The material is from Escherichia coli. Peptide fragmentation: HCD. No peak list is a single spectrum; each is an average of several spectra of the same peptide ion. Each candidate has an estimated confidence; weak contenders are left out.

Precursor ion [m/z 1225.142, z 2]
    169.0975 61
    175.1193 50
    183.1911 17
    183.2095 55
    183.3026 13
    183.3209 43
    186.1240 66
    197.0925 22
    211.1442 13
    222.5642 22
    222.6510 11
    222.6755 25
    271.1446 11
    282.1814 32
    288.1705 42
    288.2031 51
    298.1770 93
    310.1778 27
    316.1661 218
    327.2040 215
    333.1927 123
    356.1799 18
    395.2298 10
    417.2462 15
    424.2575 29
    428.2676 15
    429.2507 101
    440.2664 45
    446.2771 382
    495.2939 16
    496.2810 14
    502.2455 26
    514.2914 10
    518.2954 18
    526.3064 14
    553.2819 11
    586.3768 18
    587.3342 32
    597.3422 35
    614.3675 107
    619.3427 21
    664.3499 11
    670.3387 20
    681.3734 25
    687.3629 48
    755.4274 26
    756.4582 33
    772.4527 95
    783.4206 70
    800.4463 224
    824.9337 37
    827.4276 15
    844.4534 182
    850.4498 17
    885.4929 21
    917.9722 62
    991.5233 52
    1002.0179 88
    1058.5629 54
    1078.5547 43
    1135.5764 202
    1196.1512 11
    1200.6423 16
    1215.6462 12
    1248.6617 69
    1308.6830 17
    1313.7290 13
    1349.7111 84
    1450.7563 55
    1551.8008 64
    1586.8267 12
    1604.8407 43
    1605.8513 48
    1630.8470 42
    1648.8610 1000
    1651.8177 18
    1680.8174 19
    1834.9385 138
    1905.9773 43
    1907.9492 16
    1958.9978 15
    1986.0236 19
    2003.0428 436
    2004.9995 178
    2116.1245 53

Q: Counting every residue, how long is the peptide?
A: It contains 21 residues.

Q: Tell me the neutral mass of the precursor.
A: Applying (m/z − 1.00728) × 2 yields 2448.269 Da.

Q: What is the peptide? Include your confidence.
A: FK(+58.01)LPAWPTTTIGSFPQTTEIR (almost certain, 99%)

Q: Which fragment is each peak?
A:
169.0975 → int. PA
175.1193 → y1+
211.1442 → int. LP
282.1814 → int. LPA
288.2031 → y2+
316.1661 → b2-H2O+
417.2462 → y3+
429.2507 → b3-H2O+
514.2914 → int. PTTTI
518.2954 → y4+
526.3064 → b4-H2O+
553.2819 → int. PAWPT
597.3422 → b5-H2O+
619.3427 → y5+
670.3387 → int. PQTTEI
783.4206 → b6-H2O+
824.9337 → y15++
827.4276 → y7-NH3+
844.4534 → y7+
917.9722 → y16++
991.5233 → y8+
1002.0179 → y18++
1058.5629 → y19++
1078.5547 → y9+
1135.5764 → y10+
1248.6617 → y11+
1349.7111 → y12+
1450.7563 → y13+
1551.8008 → y14+
1630.8470 → y15-H2O+
1648.8610 → y15+
1834.9385 → y16+
1905.9773 → y17+
2003.0428 → y18+
2116.1245 → y19+

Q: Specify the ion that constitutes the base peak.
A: The peak at m/z 1648.8610 is assigned to y15+, which represents the last 15 residues (PTTTIGSFPQTTEIR), charge 1+.